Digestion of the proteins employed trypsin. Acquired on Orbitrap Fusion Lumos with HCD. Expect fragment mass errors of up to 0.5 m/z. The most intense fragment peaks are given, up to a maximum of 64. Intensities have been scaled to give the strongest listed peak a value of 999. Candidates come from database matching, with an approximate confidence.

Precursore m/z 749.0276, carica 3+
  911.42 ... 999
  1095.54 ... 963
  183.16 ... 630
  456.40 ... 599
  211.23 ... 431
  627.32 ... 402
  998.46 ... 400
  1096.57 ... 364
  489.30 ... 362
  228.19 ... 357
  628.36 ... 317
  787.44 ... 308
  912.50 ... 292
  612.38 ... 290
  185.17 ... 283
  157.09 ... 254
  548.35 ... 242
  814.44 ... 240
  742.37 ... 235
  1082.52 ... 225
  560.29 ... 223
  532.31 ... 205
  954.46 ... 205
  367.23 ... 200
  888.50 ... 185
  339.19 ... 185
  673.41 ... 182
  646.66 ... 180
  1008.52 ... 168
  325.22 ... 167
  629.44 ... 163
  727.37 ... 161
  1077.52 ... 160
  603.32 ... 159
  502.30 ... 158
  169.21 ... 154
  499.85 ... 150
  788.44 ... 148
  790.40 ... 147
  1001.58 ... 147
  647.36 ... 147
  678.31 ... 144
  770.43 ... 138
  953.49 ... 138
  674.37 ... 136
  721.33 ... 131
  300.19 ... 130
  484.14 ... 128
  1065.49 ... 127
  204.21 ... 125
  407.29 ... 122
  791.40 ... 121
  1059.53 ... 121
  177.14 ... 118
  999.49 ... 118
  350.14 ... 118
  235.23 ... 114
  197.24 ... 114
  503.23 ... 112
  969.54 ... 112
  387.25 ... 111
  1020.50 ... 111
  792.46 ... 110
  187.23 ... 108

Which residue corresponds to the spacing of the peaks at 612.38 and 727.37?
The step is 114.99; aspartate (D) has residue mass 115.03 and matches it.

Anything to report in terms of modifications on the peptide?
No, there is none to report.

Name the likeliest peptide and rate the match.
INPIYDALSYPSPSDSYQSK [almost certain]

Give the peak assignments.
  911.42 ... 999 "y8"
  1095.54 ... 963 "y10"
  183.16 ... 630 "?"
  456.40 ... 599 "y8(2+)"
  211.23 ... 431 "?"
  627.32 ... 402 "?"
  998.46 ... 400 "y9"
  1096.57 ... 364 "y10 M+1"
  489.30 ... 362 "?"
  228.19 ... 357 "b2"
  628.36 ... 317 "?"
  787.44 ... 308 "b7"
  912.50 ... 292 "y8 M+1"
  612.38 ... 290 "y5"
  185.17 ... 283 "?"
  157.09 ... 254 "?"
  548.35 ... 242 "y10(2+)"
  814.44 ... 240 "y7"
  742.37 ... 235 "?"
  1082.52 ... 225 "?"
  560.29 ... 223 "?"
  532.31 ... 205 "?"
  954.46 ... 205 "?"
  367.23 ... 200 "?"
  888.50 ... 185 "?"
  339.19 ... 185 "?"
  673.41 ... 182 "y12(2+)"
  646.66 ... 180 "?"
  1008.52 ... 168 "?"
  325.22 ... 167 "b3"
  629.44 ... 163 "?"
  727.37 ... 161 "y6"
  1077.52 ... 160 "?"
  603.32 ... 159 "?"
  502.30 ... 158 "?"
  169.21 ... 154 "?"
  499.85 ... 150 "y9(2+)"
  788.44 ... 148 "b7 M+1"
  790.40 ... 147 "?"
  1001.58 ... 147 "?"
  647.36 ... 147 "?"
  678.31 ... 144 "?"
  770.43 ... 138 "b7-NH3"
  953.49 ... 138 "?"
  674.37 ... 136 "?"
  721.33 ... 131 "?"
  300.19 ... 130 "?"
  484.14 ... 128 "?"
  1065.49 ... 127 "?"
  204.21 ... 125 "?"
  407.29 ... 122 "?"
  791.40 ... 121 "?"
  1059.53 ... 121 "?"
  177.14 ... 118 "?"
  999.49 ... 118 "y9 M+1"
  350.14 ... 118 "?"
  235.23 ... 114 "?"
  197.24 ... 114 "?"
  503.23 ... 112 "?"
  969.54 ... 112 "b9-H2O"
  387.25 ... 111 "?"
  1020.50 ... 111 "?"
  792.46 ... 110 "?"
  187.23 ... 108 "?"

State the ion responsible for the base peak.
You are looking at y8 at m/z 911.42, which corresponds to the last 8 residues (PSDSYQSK), charge 1+.